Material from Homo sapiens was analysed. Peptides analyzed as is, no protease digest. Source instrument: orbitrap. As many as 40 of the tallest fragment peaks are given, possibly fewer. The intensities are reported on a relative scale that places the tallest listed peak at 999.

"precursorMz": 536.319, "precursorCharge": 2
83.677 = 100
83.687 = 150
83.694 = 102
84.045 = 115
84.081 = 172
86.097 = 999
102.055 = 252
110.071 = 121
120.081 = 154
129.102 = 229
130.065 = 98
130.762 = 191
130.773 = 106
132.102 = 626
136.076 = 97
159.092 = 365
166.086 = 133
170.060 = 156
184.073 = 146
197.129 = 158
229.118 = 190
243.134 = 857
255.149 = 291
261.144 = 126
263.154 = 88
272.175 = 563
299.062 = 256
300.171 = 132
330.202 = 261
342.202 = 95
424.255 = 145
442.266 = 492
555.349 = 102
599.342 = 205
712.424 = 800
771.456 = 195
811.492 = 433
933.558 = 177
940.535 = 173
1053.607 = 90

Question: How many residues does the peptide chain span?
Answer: Its length is 9 residues.

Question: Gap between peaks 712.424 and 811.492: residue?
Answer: Gap 99.068: valine (V), residue mass 99.068.

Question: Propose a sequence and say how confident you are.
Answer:
1) KEVLEIVEL, 0.99

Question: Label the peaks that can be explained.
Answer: imm. L/I = 86.10 | y2-H2O = 243.13 | b6 = 712.42 | y1 = 132.10 | b7 = 811.49 | imm. E = 102.06 | b5 = 599.34 | internal EV = 229.12 | b8 = 940.54 | imm. K-NH3 = 84.08 | b5 2+ = 300.17 | y2 = 261.14 | imm. E-H2O = 84.05 | y3-H2O = 342.20